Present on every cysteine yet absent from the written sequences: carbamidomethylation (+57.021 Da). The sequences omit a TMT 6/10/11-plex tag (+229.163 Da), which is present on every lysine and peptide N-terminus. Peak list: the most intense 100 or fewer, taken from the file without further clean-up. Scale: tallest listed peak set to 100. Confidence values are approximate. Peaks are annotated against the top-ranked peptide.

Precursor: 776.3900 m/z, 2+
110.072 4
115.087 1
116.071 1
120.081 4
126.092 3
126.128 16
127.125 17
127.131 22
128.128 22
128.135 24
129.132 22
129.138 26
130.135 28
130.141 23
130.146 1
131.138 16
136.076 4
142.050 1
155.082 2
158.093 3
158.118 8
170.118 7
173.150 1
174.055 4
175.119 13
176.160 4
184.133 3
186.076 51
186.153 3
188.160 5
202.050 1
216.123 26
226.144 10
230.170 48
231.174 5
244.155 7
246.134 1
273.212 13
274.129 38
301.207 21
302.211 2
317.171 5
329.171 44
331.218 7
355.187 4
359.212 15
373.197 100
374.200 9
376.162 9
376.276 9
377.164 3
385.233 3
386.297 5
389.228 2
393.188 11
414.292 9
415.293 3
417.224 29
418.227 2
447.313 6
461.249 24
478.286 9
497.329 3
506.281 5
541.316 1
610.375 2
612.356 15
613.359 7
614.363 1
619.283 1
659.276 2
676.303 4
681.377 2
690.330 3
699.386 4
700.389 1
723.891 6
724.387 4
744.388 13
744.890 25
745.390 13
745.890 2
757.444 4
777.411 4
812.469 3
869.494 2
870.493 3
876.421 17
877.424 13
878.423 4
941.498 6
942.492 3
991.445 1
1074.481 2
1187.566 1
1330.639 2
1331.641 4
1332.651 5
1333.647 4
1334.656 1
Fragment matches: 175.119 -> y1 +R, 393.188 -> y2 +W(+31.99), 619.283 -> y4 +PE, 676.303 -> y5 +G, 876.421 -> y7 +SL, 991.445 -> y8 +D, 301.207 -> b1 +A, 414.292 -> b2 +L, 158.093 -> y1-NH3, 376.162 -> y2-NH3, 659.276 -> y5-NH3, 1074.481 -> y9-CH4SO, 1187.566 -> y10-CH4SO, 497.329 -> b3-CH4SO, 612.356 -> b4-CH4SO, 699.386 -> b5-CH4SO, 812.469 -> b6-CH4SO, 869.494 -> b7-CH4SO, 273.212 -> a1, 386.297 -> a2, 744.388 -> prec-CH4SO++, 230.170 -> cleaved tag, 126.128 -> reporter ion, 127.125 -> reporter ion, 127.131 -> reporter ion, 128.128 -> reporter ion, 128.135 -> reporter ion, 129.132 -> reporter ion, 129.138 -> reporter ion, 130.135 -> reporter ion, 130.141 -> reporter ion, 130.146 -> reporter ion, 131.138 -> reporter ion, 231.174 -> cleaved tag M+1, 302.211 -> b1 M+1, 377.164 -> y2-NH3 M+1, 415.293 -> b2 M+1, 613.359 -> b4-CH4SO M+1, 614.363 -> b4-CH4SO M+2, 700.389 -> b5-CH4SO M+1, 877.424 -> y7 M+1, 878.423 -> y7 M+2
Putative peptide: ALM(+15.99)DSLGPEW(+31.99)R
Est. probability: 0.40
Measured neutral mass: 1550.765 Da

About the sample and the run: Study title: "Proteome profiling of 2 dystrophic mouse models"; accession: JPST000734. Sampled organism(s): Mus musculus. Proteome profiling of tibialis anterior muscle from wild-type C57BL/6 mice and two dystrophin-deficient Duchenne muscular dystrophy models (mdx and mdx52) at three ages, with three mice per group. Each age was analysed as one TMT10 set containing all three genotypes, then fractionated by peptide isoelectric focusing. The sample: strain: C57BL/6 background; material: tibialis anterior muscle; health: mixed: healthy and Duchenne muscular dystrophy models; time: 80 weeks of age; multiplexed genotypes: wild type, mdx, mdx52 (3 mice each); fraction: IEF fraction 36. Protease: trypsin. The instrument in this experiment was Q Exactive; ions were fragmented by HCD.